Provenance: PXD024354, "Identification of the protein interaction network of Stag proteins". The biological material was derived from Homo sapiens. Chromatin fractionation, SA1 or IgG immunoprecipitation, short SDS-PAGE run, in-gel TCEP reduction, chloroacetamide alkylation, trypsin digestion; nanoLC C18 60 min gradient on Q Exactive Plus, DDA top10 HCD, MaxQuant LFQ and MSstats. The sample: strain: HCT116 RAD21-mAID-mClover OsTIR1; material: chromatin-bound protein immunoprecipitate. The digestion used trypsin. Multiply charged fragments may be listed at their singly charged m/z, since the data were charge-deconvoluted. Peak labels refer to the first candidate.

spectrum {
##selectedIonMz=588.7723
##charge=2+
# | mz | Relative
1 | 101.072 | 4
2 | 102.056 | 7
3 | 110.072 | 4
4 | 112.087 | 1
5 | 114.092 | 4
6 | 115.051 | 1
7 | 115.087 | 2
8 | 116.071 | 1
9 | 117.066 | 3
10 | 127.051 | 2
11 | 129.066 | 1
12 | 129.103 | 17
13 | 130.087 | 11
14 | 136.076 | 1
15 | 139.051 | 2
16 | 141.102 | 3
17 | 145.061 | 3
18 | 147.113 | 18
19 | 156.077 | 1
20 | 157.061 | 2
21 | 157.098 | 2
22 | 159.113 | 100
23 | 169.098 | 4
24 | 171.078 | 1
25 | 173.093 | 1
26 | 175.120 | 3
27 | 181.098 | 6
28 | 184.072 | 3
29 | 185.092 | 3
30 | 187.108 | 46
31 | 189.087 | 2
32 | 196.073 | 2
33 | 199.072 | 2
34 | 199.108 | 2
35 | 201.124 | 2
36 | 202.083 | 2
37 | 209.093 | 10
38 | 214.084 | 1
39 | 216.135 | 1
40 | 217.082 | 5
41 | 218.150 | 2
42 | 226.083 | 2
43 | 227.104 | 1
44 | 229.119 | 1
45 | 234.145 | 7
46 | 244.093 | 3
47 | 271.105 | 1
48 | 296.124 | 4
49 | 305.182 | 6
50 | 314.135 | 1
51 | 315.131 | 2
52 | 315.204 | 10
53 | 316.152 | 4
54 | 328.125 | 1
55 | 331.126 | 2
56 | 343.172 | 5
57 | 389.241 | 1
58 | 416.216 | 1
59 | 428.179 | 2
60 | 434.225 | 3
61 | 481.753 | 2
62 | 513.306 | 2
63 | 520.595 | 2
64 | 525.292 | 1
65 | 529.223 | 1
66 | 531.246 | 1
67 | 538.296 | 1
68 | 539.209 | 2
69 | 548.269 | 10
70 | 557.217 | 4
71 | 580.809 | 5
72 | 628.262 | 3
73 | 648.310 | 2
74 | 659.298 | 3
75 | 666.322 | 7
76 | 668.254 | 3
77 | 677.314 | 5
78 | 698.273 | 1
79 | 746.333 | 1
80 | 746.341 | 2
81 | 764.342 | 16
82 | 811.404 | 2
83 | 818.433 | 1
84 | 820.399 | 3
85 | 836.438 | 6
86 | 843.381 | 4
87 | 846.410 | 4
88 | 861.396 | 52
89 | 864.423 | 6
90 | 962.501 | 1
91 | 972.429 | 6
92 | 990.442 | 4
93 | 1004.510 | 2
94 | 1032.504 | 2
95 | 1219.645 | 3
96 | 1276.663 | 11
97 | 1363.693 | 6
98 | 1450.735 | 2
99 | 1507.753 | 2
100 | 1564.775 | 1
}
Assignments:
147.113: y(1)
234.145: y(2)
305.182: y(3)
434.225: y(4)
548.269: y(5)
677.314: y(6)
764.342: y(7)
861.396: y(8)
990.442: y(9)
187.108: b(2)
316.152: b(3)
129.103: y(1)-H2O
130.087: y(1)-NH3
216.135: y(2)-H2O
416.216: y(4)-H2O
531.246: y(5)-NH3
659.298: y(6)-H2O
746.333: y(7)-H2O
843.381: y(8)-H2O
972.429: y(9)-H2O
169.098: b(2)-H2O
159.113: a(2)
157.098: int. PS-CO
185.092: int. PS
189.087: int. SE-CO
199.072: int. SE-H2O
199.108: int. EP-CO
201.124: int. VE-CO
209.093: int. EP-H2O
217.082: int. SE
226.083: int. EN-H2O
227.104: int. EP
229.119: int. VE
244.093: int. EN
296.124: int. EPS-H2O
314.135: int. EPS
315.131: int. NEA
331.126: int. SEN
428.179: int. PSEN
557.217: int. PSENE
628.262: int. PSENEA
102.056: imm. E
Candidate: SVEPSENEASK (0.99)
PTMs: none; Elemental formula: C47H77N13O22; Monoisotopic mass: 1175.5306 Da; Mass error: -0.5 ppm; Explained intensity: 71%; Bonds covered: 9 of 10; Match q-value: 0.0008; Protein match: Pinin (PNN, Q9H307); Location: 413-423; Specificity: one end was not made by the enzyme